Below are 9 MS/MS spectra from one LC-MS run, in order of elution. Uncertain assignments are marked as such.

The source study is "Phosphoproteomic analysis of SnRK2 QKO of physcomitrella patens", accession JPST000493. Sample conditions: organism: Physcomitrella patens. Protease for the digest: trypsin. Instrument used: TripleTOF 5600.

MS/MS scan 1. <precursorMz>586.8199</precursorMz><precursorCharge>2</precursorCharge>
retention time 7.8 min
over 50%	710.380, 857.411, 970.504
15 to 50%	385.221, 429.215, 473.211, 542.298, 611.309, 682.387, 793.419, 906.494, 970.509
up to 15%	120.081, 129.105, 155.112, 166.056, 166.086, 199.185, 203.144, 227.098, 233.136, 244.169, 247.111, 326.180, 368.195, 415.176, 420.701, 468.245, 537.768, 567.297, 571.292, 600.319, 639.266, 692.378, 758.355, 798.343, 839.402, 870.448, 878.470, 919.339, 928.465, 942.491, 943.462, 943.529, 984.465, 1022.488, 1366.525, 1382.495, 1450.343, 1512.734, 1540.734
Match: KGQAPEVM[Oxidation]IIA
Reliability: secure
Could also be: nothing close
Modified residues: oxidation on M8; Precursor mass error: -1.6 ppm; Backbone bonds with an ion: 6 of 10; Precursor neutral mass: 1171.625 Da
Peak annotations: [(247.111, "VM[Oxidation] internal"), (368.195, "b4-NH3"), (385.221, "b4"), (420.701, "b8-NH3²⁺"), (429.215, "b8²⁺"), (542.298, "b10²⁺"), (611.309, "b6"), (682.387, "a7"), (692.378, "b7-H2O"), (710.380, "b7"), (793.419, "b8-CH4SO"), (839.402, "b8-H2O"), (857.411, "b8"), (970.504, "b9")]

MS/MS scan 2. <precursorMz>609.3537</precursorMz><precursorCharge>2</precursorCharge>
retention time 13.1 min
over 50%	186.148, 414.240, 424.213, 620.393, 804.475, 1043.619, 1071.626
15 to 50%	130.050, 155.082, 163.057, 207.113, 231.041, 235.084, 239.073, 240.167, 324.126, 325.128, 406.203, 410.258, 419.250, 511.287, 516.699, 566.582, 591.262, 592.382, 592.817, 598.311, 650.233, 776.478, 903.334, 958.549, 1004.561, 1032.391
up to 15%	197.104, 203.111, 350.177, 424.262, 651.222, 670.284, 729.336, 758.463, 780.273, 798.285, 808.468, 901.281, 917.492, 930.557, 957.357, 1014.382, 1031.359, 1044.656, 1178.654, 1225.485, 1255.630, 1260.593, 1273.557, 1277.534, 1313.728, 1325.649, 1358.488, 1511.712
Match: GRPVPIPSPGIQ
Reliability: secure
Could also be: nothing close
Modified residues: none; Precursor mass error: +0.0 ppm; Backbone bonds with an ion: 6 of 11; Precursor neutral mass: 1216.693 Da
Peak annotations: [(130.050, "y1-NH3"), (197.104, "b2-NH3"), (410.258, "b4"), (414.240, "y4"), (598.311, "y6"), (620.393, "b6"), (776.478, "a8"), (804.475, "b8"), (808.468, "y8"), (930.557, "a10"), (958.549, "b10"), (1004.561, "y10"), (1071.626, "b11")]

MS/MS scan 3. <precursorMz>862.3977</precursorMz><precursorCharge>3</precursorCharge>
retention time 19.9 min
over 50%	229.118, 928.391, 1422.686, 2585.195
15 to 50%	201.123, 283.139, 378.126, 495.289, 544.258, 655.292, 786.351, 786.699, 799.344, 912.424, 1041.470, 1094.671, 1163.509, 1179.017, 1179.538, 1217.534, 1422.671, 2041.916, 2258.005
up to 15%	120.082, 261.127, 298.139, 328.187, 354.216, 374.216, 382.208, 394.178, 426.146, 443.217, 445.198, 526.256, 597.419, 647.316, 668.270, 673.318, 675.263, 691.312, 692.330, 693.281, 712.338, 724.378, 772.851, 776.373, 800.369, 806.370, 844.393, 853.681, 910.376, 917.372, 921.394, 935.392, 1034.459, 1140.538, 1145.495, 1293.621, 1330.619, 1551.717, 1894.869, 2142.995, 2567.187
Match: DIVDTFDDIEPGQVLPYLC[Glutathione]K
Reliability: probable
Could also be: nothing close
Modified residues: glutathionylation on C19; Precursor mass error: -0.0 ppm; Backbone bonds with an ion: 13 of 19; Precursor neutral mass: 2584.171 Da
Peak annotations: [(120.082, "imm F"), (201.123, "a2"), (229.118, "b2"), (283.139, "PGQ internal"), (328.187, "b3"), (382.208, "PGQV internal"), (443.217, "b4"), (495.289, "PGQVL internal"), (526.256, "b5-H2O"), (544.258, "b5"), (668.270, "y3"), (673.318, "b6-H2O"), (776.373, "y11²⁺"), (806.370, "b7"), (921.394, "b8"), (928.391, "y5"), (1034.459, "b9"), (1041.470, "y6"), (1140.538, "y7"), (1145.495, "b10-H2O"), (1163.509, "b10"), (1179.017, "y18²⁺"), (1422.671, "y10"), (1551.717, "y11"), (1894.869, "y14"), (2041.916, "y15"), (2142.995, "y16"), (2258.005, "y17")]

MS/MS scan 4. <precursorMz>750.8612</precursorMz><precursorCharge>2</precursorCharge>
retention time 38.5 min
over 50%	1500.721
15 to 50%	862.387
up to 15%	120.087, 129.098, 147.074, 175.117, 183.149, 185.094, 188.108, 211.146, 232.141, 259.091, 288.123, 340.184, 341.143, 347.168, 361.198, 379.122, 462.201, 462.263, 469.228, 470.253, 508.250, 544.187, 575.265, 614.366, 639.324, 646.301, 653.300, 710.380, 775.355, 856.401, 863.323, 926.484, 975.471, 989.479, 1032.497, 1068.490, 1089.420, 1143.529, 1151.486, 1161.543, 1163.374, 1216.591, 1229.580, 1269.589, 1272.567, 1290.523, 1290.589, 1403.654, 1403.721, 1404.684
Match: PLEEGLSEAIDDGR
Reliability: secure
Could also be: nothing close
Modified residues: none; Precursor mass error: -1.7 ppm; Backbone bonds with an ion: 11 of 13; Precursor neutral mass: 1499.708 Da
Peak annotations: [(175.117, "y1"), (183.149, "a2"), (211.146, "b2"), (232.141, "y2"), (259.091, "EE internal"), (340.184, "b3"), (347.168, "y3"), (462.201, "y4"), (469.228, "b4"), (639.324, "b6"), (775.355, "y7"), (862.387, "y8"), (975.471, "y9"), (1032.497, "y10"), (1143.529, "y11-H2O"), (1161.543, "y11"), (1269.589, "b12"), (1272.567, "y12-H2O"), (1290.589, "y12"), (1403.654, "y13"), (1500.721, "prec")]

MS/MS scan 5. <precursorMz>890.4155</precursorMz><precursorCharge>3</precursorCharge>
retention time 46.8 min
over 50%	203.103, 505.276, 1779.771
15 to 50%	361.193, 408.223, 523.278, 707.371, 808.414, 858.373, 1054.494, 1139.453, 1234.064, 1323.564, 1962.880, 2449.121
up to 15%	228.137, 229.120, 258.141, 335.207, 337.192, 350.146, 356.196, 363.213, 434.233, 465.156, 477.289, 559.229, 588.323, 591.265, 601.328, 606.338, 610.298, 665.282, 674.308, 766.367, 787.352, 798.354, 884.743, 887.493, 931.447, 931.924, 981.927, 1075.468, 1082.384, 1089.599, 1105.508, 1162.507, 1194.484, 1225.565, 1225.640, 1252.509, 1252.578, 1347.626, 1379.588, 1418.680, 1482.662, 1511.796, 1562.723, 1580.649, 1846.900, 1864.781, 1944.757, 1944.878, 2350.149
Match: VETGPTSDAPVSAS[Phospho]NSPLATPPPAAAPS
Reliability: outside chance
Could also be: VETGPTSDAPVS[Phospho]ASNSPLATPPPAAAPS, outside chance; VETGPTSDAPVSASNS[Phospho]PLATPPPAAAPS, outside chance
Precursor neutral mass: 2668.225 Da
Peak annotations (first sequence): [(203.103, "y2"), (229.120, "b2"), (408.223, "PPAAA internal"), (505.276, "PPPAAA internal"), (707.371, "y8"), (787.352, "b8"), (808.414, "y9"), (858.373, "b9"), (884.743, "prec-NH3³⁺"), (1054.494, "b11"), (1089.599, "y12"), (1379.588, "b14"), (1482.662, "b16-H3PO4"), (1580.649, "b16"), (1944.878, "b20-H2O"), (1962.880, "b20"), (2449.121, "b26-H2O")]

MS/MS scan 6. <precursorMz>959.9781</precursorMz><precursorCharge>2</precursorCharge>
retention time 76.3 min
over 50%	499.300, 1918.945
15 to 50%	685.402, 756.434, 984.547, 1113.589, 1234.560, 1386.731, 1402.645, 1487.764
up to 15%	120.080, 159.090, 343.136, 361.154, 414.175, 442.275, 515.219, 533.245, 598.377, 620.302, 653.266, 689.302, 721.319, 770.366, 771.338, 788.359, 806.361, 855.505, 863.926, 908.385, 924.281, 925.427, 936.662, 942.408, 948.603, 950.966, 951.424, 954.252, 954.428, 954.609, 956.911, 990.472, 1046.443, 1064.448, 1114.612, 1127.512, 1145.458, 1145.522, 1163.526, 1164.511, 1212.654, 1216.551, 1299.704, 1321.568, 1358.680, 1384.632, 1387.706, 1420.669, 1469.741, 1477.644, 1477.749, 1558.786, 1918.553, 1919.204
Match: SSWATSSVEEVASVGPGIR
Reliability: secure
Could also be: nothing close
Modified residues: none; Precursor mass error: -0.8 ppm; Backbone bonds with an ion: 13 of 18; Precursor neutral mass: 1917.942 Da
Peak annotations: [(159.090, "imm W"), (343.136, "b3-H2O"), (361.154, "b3"), (414.175, "b4-H2O"), (442.275, "y4"), (499.300, "y5"), (515.219, "b5-H2O"), (533.245, "b5"), (598.377, "y6"), (685.402, "y7"), (689.302, "b7-H2O"), (756.434, "y8"), (788.359, "b8-H2O"), (806.361, "b8"), (855.505, "y9"), (863.926, "y17-H2O²⁺"), (950.966, "prec-H2O²⁺"), (984.547, "y10"), (1046.443, "b10-H2O"), (1064.448, "b10"), (1113.589, "y11"), (1145.522, "b11-H2O"), (1163.526, "b11"), (1212.654, "y12"), (1216.551, "b12-H2O"), (1234.560, "b12"), (1299.704, "y13"), (1321.568, "b13"), (1386.731, "y14"), (1402.645, "b14-H2O"), (1420.669, "b14"), (1469.741, "y15-H2O"), (1487.764, "y15"), (1558.786, "y16"), (1918.945, "prec")]

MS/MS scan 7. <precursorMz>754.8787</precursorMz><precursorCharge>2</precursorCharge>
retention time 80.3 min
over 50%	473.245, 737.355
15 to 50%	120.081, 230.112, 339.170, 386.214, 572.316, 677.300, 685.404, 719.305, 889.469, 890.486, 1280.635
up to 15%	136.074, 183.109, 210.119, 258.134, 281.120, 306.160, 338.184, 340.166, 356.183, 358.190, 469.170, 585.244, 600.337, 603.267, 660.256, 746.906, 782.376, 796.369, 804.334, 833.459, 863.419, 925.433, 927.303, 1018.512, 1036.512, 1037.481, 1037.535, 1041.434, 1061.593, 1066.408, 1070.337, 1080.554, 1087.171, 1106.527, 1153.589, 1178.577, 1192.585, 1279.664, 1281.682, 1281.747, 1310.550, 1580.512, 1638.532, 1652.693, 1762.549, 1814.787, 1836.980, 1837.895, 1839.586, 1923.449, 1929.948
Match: QVQIC[Trioxidation]GFLVSRPN
Reliability: probable
Could also be: nothing close
Modified residues: trioxidation on C5; Precursor mass error: -1.6 ppm; Backbone bonds with an ion: 7 of 12; Precursor neutral mass: 1507.743 Da
Peak annotations: [(120.081, "imm F"), (230.112, "y2"), (338.184, "b3-H2O"), (339.170, "b3-NH3"), (386.214, "y3"), (473.245, "y4"), (572.316, "y5"), (660.256, "b6-NH3"), (677.300, "b6"), (685.404, "y6"), (1018.512, "b9-H2O"), (1036.512, "b9"), (1106.527, "b10-NH3"), (1153.589, "y10"), (1279.664, "b11")]

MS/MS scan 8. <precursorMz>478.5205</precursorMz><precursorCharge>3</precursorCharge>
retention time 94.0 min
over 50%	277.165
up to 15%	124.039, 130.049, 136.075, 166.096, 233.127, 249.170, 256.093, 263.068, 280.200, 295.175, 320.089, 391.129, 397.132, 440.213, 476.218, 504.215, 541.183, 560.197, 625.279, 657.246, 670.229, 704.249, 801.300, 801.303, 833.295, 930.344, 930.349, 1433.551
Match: AGM[Oxidation]DLPYSC[Glutathione]R
Reliability: uncertain
Could also be: nothing close
Precursor neutral mass: 1432.540 Da
Peak annotations: [(136.075, "imm Y"), (391.129, "b4"), (440.213, "b5-CH4SO"), (476.218, "a5"), (504.215, "b5"), (670.229, "y3"), (833.295, "y4"), (930.344, "y5"), (1433.551, "prec")]

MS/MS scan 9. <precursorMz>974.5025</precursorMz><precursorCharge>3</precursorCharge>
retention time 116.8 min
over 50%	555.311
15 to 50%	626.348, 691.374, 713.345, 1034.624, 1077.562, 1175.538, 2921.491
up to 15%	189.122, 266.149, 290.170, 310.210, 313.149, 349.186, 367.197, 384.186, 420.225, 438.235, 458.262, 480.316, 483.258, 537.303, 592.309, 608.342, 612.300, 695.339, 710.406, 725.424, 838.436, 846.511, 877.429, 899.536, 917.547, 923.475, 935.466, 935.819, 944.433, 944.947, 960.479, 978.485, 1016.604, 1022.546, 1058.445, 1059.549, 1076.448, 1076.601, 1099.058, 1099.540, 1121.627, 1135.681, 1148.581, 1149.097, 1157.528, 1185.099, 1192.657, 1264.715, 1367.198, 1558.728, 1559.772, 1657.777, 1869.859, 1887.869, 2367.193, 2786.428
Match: VAS[Phospho]PPTGVGETVPSAGAVETPIVVAPPATAV
Reliability: favoured
Could also be: VASPPT[Phospho]GVGETVPSAGAVETPIVVAPPATAV, outside chance
Precursor neutral mass: 2920.486 Da
Peak annotations (first sequence): [(189.122, "y2"), (266.149, "APP internal"), (290.170, "y3"), (310.210, "PIV internal"), (313.149, "PSAG internal"), (367.197, "PPAT internal"), (384.186, "PSAGA internal"), (438.235, "PPATA internal"), (458.262, "y5"), (480.316, "PIVVA internal"), (483.258, "PSAGAV internal"), (537.303, "y6-H2O"), (555.311, "y6"), (592.309, "b7-H3PO4"), (608.342, "y7-H2O"), (626.348, "y7"), (691.374, "b8-H3PO4"), (725.424, "y8"), (877.429, "b10-H3PO4"), (978.485, "b11-H3PO4"), (1016.604, "y11-H2O"), (1034.624, "y11"), (1058.445, "b11-H2O"), (1076.448, "b11"), (1077.562, "b12-H3PO4"), (1135.681, "y12"), (1157.528, "b12-H2O"), (1175.538, "b12"), (1264.715, "y13"), (1558.728, "b17"), (1657.777, "b18"), (1869.859, "b20-H2O"), (1887.869, "b20"), (2367.193, "b25"), (2786.428, "b30-H2O"), (2921.491, "prec")]